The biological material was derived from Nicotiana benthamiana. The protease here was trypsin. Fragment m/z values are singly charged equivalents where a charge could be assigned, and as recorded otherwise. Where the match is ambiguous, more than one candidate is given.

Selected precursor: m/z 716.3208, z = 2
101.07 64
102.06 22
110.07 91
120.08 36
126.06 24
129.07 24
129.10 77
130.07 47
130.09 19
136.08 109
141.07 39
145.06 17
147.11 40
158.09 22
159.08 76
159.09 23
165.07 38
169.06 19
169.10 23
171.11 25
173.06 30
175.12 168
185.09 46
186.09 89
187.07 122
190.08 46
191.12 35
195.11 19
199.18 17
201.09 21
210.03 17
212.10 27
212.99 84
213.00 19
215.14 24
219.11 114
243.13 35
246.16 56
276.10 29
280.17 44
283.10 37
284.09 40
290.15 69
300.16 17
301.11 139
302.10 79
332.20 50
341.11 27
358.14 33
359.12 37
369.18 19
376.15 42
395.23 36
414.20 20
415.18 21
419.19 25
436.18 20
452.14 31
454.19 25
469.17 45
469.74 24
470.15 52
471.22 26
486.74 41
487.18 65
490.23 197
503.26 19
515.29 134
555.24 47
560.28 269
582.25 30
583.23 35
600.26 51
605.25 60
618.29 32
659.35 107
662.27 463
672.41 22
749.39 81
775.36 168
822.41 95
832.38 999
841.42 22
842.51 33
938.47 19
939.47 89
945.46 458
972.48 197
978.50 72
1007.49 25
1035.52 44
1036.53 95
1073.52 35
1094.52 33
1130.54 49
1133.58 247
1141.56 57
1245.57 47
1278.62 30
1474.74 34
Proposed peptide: GEDGQLGLGDAEDR
Confidence: confident, 99%
Calculated mass: 1430.6274 Da
Cleavages seen: 12 of 13
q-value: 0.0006
Interpreted peaks:
mz,ion
175.12,y1
290.15,y2
419.19,y3
490.23,y4
605.25,y5
662.27,y6
775.36,y7
832.38,y8
945.46,y9
1073.52,y10
1130.54,y11
1245.57,y12
187.07,b2
302.10,b3
359.12,b4
487.18,b5
600.26,b6
158.09,y1-NH3
169.06,b2-H2O
284.09,b3-H2O
341.11,b4-H2O
469.17,b5-H2O
470.15,b5-NH3
582.25,b6-H2O
583.23,b6-NH3
159.08,a2
145.06,internal-DG-CO
171.11,internal-LG
173.06,internal-DG
186.09,internal-GQ
201.09,internal-AE
301.11,internal-DGQ
414.20,internal-DGQL
101.07,immonium Q
102.06,immonium E